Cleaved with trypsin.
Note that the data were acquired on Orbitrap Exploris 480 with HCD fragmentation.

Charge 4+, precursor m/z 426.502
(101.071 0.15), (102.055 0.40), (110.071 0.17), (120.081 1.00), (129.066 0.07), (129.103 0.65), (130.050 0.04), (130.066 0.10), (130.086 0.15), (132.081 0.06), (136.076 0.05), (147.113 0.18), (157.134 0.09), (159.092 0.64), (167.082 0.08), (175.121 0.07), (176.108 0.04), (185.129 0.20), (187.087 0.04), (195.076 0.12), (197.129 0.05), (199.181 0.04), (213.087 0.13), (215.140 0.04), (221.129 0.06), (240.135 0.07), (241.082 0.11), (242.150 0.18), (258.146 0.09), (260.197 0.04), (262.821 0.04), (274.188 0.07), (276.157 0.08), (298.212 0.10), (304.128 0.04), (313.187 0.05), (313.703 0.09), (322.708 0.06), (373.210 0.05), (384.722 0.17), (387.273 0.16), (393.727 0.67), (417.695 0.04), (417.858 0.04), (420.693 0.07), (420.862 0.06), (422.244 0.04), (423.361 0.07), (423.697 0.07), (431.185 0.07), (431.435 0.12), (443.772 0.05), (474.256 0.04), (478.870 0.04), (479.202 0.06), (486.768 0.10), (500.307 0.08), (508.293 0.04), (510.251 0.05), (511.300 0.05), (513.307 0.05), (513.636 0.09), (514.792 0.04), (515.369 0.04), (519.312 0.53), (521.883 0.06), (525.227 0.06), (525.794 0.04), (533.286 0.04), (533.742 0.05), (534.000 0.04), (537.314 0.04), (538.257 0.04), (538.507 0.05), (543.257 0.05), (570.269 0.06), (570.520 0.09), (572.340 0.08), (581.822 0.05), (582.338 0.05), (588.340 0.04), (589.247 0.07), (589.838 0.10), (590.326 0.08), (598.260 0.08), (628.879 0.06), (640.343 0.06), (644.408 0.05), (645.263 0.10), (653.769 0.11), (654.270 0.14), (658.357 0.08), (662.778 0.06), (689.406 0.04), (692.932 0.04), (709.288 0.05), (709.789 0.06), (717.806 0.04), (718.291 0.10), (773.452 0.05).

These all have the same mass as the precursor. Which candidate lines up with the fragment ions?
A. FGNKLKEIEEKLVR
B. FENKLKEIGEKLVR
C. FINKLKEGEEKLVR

Pick A, FGNKLKEIEEKLVR. b and y ions matched: 14 for A, 7 for B and 8 for C.

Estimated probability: 99%
Peak assignments: E immonium (102.06) | F immonium (120.08) | y1 (175.12) | b2-H2O (187.09) | y2 (274.19) | y5-H2O²⁺ (313.70) | y5²⁺ (322.71) | y3 (387.27) | p-NH3⁴⁺ (422.24) | y7²⁺ (443.77) | y12³⁺ (500.31) | y8²⁺ (508.29) | y4 (515.37) | y13³⁺ (519.31) | y9²⁺ (572.34) | y10²⁺ (628.88) | y5 (644.41) | y11²⁺ (692.93) | y6 (773.45)